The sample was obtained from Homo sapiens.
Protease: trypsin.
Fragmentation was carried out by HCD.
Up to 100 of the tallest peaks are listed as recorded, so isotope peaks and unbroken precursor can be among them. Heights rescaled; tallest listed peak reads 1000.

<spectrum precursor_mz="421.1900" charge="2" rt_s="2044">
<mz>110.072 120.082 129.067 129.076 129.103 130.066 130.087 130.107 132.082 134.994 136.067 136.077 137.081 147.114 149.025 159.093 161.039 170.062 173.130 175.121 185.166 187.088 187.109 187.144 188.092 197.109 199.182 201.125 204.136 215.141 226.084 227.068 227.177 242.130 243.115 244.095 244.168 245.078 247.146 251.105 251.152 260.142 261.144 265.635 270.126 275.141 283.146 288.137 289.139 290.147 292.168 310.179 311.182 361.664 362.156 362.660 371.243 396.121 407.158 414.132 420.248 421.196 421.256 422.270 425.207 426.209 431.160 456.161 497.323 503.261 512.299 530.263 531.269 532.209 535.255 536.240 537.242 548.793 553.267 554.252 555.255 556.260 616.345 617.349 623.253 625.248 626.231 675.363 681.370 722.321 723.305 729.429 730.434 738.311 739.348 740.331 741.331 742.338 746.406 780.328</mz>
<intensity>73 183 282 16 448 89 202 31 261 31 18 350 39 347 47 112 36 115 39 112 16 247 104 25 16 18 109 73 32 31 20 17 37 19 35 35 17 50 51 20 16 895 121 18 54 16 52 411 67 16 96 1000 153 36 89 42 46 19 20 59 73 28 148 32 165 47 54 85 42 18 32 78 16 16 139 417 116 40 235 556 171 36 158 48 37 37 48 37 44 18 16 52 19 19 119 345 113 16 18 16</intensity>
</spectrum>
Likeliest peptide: TWQ[+0.9840]DYK [secure]
Modified residues: deamidation on Q3
Matched intensity: 62%
Bond coverage: 5 of 5
Order not fixed by the main ion series: none
Labelled peaks: 310.179 is y2; 260.142 is a2; 554.252 is y4; 129.103 is y1-H2O; 536.240 is y4-H2O; 288.137 is b2; 136.077 is imm Y; 147.114 is y1; 740.331 is y5; 130.087 is y1-NH3; 555.255 is y4 isotope; 425.207 is y3; 311.182 is y2 isotope; 261.144 is a2 isotope; 537.242 is y4-H2O isotope; 741.331 is y5 isotope; 159.093 is imm W; 292.168 is y2-H2O; 362.156 is y5-NH3^2; 289.139 is b2 isotope; 431.160 is internal-WQ[+0.9840]D; 270.126 is b2-H2O; 245.078 is internal-Q[+0.9840]D; 426.209 is y3 isotope; 362.660 is y5-NH3^2 isotope; 137.081 is imm Y isotope; 361.664 is y5-H2O^2; 556.260 is y4 2nd isotope; 130.107 is y1-H2O isotope; 421.196 is parent^2; 722.321 is y5-H2O; 742.338 is y5 2nd isotope; 723.305 is y5-NH3; 532.209 is b4